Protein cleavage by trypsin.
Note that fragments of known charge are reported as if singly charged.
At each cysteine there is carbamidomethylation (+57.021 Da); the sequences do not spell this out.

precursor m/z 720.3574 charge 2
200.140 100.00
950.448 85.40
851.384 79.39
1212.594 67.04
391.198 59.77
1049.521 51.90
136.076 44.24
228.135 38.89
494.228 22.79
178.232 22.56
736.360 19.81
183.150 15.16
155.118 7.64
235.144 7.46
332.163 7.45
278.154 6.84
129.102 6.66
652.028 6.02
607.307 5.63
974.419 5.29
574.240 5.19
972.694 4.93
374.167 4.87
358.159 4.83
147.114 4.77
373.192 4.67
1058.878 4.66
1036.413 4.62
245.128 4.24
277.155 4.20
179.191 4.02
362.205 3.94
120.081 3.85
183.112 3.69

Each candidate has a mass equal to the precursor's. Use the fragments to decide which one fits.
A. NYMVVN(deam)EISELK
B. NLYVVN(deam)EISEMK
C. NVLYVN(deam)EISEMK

Option: B; peptide: NLYVVN(deam)EISEMK.

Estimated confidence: 99%
Peak identities: y1-H2O at 129.102, Imm-Y at 136.076, y1 at 147.114, a2 at 200.140, b2 at 228.135, LY internal at 277.155, y2 at 278.154, N(deam)EI internal at 358.159, YVV internal at 362.205, b3-H2O at 373.192, b3-NH3 at 374.167, b3 at 391.198, y4 at 494.228, y5 at 607.307, y6 at 736.360, y7 at 851.384, y8 at 950.448, y9 at 1049.521, y10 at 1212.594